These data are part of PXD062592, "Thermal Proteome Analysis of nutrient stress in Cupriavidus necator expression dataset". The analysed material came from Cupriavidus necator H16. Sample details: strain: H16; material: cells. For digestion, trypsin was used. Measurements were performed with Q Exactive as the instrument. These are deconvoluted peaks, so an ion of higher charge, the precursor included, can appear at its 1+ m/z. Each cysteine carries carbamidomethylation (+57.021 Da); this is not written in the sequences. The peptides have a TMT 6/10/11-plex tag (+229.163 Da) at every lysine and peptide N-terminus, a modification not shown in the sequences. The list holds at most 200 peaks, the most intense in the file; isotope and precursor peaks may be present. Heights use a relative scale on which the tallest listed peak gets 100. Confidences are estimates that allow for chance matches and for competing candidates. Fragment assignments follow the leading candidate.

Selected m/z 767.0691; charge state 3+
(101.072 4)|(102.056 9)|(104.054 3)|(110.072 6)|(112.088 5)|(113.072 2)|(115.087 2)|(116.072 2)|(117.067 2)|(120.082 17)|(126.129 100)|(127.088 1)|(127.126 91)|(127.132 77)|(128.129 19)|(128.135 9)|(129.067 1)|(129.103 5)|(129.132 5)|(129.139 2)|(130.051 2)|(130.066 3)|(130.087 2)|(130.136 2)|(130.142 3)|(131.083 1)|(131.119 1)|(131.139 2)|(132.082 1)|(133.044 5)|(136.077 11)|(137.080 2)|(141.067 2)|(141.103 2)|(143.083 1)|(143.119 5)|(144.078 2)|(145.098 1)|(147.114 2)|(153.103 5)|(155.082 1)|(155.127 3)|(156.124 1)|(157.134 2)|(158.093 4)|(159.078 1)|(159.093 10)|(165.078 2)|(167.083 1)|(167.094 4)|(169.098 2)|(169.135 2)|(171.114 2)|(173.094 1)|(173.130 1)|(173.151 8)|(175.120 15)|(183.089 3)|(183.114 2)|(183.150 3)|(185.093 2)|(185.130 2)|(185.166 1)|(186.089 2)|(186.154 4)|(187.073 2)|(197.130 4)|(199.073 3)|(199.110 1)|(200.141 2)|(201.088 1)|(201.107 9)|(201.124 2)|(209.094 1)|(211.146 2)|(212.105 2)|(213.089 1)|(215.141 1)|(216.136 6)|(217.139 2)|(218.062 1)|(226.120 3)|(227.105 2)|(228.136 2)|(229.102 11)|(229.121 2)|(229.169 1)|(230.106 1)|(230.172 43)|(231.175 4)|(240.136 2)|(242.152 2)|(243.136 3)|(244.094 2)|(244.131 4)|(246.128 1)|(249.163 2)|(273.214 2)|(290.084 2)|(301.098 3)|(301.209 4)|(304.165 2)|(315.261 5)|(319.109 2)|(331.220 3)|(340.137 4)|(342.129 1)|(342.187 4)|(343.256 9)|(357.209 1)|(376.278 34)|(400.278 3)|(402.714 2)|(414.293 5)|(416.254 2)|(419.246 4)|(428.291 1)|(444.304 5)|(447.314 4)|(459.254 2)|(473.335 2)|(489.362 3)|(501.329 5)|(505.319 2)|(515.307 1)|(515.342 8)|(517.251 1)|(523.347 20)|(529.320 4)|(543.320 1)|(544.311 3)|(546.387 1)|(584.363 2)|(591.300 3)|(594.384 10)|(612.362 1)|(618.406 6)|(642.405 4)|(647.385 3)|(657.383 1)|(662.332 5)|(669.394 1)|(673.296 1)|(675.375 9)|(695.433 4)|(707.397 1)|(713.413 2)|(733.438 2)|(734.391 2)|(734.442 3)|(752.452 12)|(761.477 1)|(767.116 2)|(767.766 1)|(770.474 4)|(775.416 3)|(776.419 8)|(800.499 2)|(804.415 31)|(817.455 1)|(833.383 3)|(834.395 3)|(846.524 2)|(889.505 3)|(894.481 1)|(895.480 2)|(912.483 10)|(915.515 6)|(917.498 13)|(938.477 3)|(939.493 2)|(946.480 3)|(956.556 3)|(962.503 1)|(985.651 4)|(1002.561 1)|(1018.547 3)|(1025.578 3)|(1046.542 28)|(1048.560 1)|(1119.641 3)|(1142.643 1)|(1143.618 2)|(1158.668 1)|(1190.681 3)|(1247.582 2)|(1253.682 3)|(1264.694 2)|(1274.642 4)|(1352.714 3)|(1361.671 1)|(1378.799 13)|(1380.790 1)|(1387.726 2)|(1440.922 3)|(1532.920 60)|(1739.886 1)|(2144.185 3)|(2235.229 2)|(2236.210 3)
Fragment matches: imm(E) (102.056) | imm(M) (104.054) | imm(F) (120.082) | tag reporter (126.129) | tag reporter (127.126) | tag reporter (127.132) | tag reporter (128.129) | tag reporter (128.135) | tag reporter (129.132) | tag reporter (129.139) | tag reporter (130.136) | tag reporter (130.142) | tag reporter (131.139) | imm(C(cam)) (133.044) | whole tag (230.172) | whole tag isotope (231.175) | int CGT-18 (301.098) | int CGT (319.109) | b1 (331.220) | int PML (342.187) | y1 (376.278) | b2 (444.304) | b3 (515.342) | y2 (523.347) | y3 (594.384) | b4 (675.375) | y4 (695.433) | y5-18 (734.442) | y5 (752.452) | a5 (776.419) | b5 (804.415) | a6 (889.505) | y6-18 (894.481) | y6-18 isotope (895.480) | y6 (912.483) | b6 (917.498) | a7 (1018.547) | y7 (1025.578) | b7 (1046.542) | b9 (1274.642) | b10 (1387.726)
Peptide matches:
* TIACEIQ[Deamidated]PMLCGTAFK (very high, 99%)
Elemental formula: C95[13C]8H169N21[15N]2O29S3; Calculated monoisotopic mass: 2298.1828 Da; Explained intensity: 55%; Cleavages seen: 14 of 15; Protein match: Elongation factor G (fusA, Q0K611)